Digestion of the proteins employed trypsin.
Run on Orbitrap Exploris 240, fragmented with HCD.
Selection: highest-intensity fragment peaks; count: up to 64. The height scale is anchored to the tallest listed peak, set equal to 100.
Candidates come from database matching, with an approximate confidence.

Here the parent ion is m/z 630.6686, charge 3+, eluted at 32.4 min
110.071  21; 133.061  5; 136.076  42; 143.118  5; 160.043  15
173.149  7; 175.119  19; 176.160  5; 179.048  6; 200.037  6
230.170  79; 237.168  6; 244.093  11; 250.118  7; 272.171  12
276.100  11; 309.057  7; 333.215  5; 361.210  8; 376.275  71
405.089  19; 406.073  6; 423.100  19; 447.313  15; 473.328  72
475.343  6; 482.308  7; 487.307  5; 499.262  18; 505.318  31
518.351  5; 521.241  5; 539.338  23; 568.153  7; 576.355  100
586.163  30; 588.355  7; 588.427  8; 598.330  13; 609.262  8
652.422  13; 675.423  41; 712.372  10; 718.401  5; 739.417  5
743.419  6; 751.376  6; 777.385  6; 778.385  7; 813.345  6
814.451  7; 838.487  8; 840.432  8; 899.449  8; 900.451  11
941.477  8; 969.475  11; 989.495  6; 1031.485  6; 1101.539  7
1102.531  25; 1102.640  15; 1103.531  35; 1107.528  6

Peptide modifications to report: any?
Yes, this peptide has a TMT 6/10/11-plex tag on K15.

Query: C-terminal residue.
Residue: lysine (K).

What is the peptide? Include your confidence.
RAAAEVNQEYGLDPK(tmt) (firm)

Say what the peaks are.
136.076 is imm. Y; 230.170 is tag ion; 237.168 is y_2²⁺; 376.275 is y_1; 473.328 is y_2; 499.262 is b_5; 588.355 is y_3; 598.330 is b_6; 712.372 is b_7; 840.432 is b_8; 941.477 is a_9; 969.475 is b_9